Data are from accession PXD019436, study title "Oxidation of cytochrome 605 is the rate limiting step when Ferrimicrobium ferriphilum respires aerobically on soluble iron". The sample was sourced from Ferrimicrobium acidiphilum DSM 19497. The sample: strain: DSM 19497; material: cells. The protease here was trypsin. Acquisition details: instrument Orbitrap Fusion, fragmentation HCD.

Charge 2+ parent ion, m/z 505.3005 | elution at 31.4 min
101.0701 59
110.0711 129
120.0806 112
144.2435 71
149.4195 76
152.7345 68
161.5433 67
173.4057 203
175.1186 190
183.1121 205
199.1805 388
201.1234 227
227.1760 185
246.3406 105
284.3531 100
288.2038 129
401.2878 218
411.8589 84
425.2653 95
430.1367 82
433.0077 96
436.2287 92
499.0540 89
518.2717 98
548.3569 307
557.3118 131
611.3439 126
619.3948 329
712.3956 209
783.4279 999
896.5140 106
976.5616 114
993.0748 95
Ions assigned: 175.1186 y1 +R | 288.2038 y2 +I | 425.2653 y3 +H | 611.3439 y4 +W | 712.3956 y5 +T | 783.4279 y6 +A | 896.5140 y7 +I | 227.1760 b2 +LI | 199.1805 a2 | 110.0711 H immonium
Sequence: LIATWHIR
Conf.: 99%
Theoretical neutral mass: 1008.5869 Da | Error: -0.4 ppm | Bonds covered: 7 of 7 | Precursor neutral mass: 1008.586 Da